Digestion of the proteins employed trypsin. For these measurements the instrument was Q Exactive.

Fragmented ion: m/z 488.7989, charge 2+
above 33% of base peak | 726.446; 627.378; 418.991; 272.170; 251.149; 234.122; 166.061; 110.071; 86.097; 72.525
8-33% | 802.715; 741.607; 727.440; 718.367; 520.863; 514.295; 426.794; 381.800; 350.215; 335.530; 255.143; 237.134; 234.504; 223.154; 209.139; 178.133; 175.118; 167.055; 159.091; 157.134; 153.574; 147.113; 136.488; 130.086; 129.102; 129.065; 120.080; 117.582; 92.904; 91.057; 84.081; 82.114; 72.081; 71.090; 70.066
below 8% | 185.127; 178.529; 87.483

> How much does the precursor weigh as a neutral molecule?
From (m/z − 1.00728) × 2 we get 975.583 Da.

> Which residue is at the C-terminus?
Arginine, R.

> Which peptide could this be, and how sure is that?
LHVILEPR (confident)

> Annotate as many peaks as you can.
70.066: immonium P
72.081: immonium V
86.097: immonium L/I
110.071: immonium H
175.118: y(1)
209.139: internal-HV-CO
223.154: a(2)
237.134: internal-HV
251.149: b(2)
255.143: y(2)-NH3
272.170: y(2)
350.215: b(3)
514.295: y(4)
627.378: y(5)
726.446: y(6)

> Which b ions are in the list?
b2 and b3.